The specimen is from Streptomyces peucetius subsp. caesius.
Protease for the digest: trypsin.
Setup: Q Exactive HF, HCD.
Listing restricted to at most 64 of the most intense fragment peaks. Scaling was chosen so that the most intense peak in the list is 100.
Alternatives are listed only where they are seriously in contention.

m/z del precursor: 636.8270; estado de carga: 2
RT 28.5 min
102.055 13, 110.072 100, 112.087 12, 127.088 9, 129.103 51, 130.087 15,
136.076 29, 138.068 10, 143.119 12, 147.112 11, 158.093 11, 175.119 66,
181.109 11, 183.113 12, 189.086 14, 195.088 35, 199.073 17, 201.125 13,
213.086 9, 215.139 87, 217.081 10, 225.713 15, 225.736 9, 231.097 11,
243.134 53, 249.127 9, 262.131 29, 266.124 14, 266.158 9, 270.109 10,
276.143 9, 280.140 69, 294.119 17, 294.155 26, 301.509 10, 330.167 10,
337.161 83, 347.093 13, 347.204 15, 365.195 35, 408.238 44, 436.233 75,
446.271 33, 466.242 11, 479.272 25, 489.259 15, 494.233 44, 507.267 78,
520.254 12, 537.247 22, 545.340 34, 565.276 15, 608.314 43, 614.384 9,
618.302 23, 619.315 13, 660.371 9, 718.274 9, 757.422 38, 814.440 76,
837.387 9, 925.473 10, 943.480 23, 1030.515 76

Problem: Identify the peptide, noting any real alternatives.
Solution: IESEGPDVVTAR
Conf.: 0.99

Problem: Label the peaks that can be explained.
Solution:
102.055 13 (E immonium), 110.072 100 (n/a), 112.087 12 (R-NH3 immonium), 127.088 9 (n/a), 129.103 51 (n/a), 130.087 15 (n/a),
136.076 29 (n/a), 138.068 10 (n/a), 143.119 12 (n/a), 147.112 11 (n/a), 158.093 11 (y1-NH3), 175.119 66 (y1),
181.109 11 (n/a), 183.113 12 (n/a), 189.086 14 (n/a), 195.088 35 (n/a), 199.073 17 (n/a), 201.125 13 (n/a),
213.086 9 (n/a), 215.139 87 (a2), 217.081 10 (n/a), 225.713 15 (n/a), 225.736 9 (n/a), 231.097 11 (n/a),
243.134 53 (b2), 249.127 9 (n/a), 262.131 29 (n/a), 266.124 14 (n/a), 266.158 9 (n/a), 270.109 10 (int. GPD),
276.143 9 (n/a), 280.140 69 (n/a), 294.119 17 (n/a), 294.155 26 (n/a), 301.509 10 (n/a), 330.167 10 (b3),
337.161 83 (n/a), 347.093 13 (n/a), 347.204 15 (y3), 365.195 35 (n/a), 408.238 44 (n/a), 436.233 75 (n/a),
446.271 33 (y4), 466.242 11 (n/a), 479.272 25 (n/a), 489.259 15 (n/a), 494.233 44 (n/a), 507.267 78 (n/a),
520.254 12 (n/a), 537.247 22 (n/a), 545.340 34 (y5), 565.276 15 (n/a), 608.314 43 (n/a), 614.384 9 (n/a),
618.302 23 (n/a), 619.315 13 (n/a), 660.371 9 (y6), 718.274 9 (n/a), 757.422 38 (y7), 814.440 76 (y8),
837.387 9 (n/a), 925.473 10 (y9-H2O), 943.480 23 (y9), 1030.515 76 (y10)

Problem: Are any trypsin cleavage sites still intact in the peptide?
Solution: Count: 0.

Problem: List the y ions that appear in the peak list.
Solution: y1, y3, y4, y5, y6, y7, y8, y9 and y10.

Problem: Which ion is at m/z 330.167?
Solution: You are looking at b3 at m/z 330.167, which corresponds to the first 3 residues (IES), charge 1+.